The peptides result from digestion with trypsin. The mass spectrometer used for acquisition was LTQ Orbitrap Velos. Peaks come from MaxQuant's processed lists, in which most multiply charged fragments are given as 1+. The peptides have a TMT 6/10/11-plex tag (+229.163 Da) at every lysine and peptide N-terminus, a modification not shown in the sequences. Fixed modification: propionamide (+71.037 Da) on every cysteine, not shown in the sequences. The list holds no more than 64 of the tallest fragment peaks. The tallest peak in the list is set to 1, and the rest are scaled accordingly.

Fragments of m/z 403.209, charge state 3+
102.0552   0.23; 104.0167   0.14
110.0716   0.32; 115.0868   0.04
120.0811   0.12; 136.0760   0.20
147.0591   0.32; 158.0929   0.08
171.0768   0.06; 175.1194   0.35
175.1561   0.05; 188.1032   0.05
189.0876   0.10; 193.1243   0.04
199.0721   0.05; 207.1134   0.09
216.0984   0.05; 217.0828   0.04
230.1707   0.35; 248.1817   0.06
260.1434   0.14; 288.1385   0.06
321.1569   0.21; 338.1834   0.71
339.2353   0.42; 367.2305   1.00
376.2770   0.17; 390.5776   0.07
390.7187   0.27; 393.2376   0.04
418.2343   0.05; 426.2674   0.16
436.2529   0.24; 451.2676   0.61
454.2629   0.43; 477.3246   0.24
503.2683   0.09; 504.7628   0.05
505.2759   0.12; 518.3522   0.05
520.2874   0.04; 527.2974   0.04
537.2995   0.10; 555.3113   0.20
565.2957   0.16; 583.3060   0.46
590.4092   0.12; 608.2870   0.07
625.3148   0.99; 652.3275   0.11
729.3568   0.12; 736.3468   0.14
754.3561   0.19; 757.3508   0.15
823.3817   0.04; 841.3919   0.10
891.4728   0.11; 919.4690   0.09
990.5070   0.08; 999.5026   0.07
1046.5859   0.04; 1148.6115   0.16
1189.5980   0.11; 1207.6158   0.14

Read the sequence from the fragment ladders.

Precursor m/z 403.209 at 3+ works out to 1206.605 Da neutral mass.

y series | from C-terminus | start H2O + H+ (19.018):
y1 175.1194: +156.1016 = R
y2 338.1834: +163.0640 = Y
y3 451.2676: +113.0842 = L/I
y4 625.3148: +174.0472 = C(+71.04)
y5 754.3561: +129.0413 = E
y6 841.3919: +87.0358 = S
Mass difference, last y ion to MH+: 366.22 = H with the terminal +229.16

With a proton (1.007) as the starting point, the b ladder from the N-terminus reads:
b1 367.2305: +366.2232 = H with the terminal +229.16
b2 454.2629: +87.0324 = S
b3 583.3060: +129.0431 = E
b4 757.3508: +174.0448 = C(+71.04)
Delta (MH+ - H2O - last b): 432.25 = a gap of unknown composition

Matched to HSECIYR, 1206.602 Da calc. The ladders do not distinguish L from I.

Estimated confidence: very high
Matched peaks:
| m/z | ion |
|---|---|
| 102.0552 | imm(E) |
| 110.0716 | imm(H) |
| 136.0760 | imm(Y) |
| 158.0929 | y(1)-NH3 |
| 175.1194 | y(1) |
| 189.0876 | internal SE-CO |
| 199.0721 | internal SE-H2O |
| 217.0828 | internal SE |
| 230.1707 | intact tag |
| 260.1434 | internal CI-CO |
| 288.1385 | internal CI |
| 321.1569 | y(2)-NH3 |
| 338.1834 | y(2) |
| 339.2353 | a(1) |
| 367.2305 | b(1) |
| 426.2674 | a(2) |
| 436.2529 | b(2)-H2O |
| 451.2676 | y(3) |
| 454.2629 | b(2) |
| 555.3113 | a(3) |
| 565.2957 | b(3)-H2O |
| 583.3060 | b(3) |
| 608.2870 | y(4)-NH3 |
| 625.3148 | y(4) |
| 729.3568 | a(4) |
| 736.3468 | y(5)-H2O |
| 754.3561 | y(5) |
| 757.3508 | b(4) |
| 823.3817 | y(6)-H2O |
| 841.3919 | y(6) |
| 1207.6158 | prec |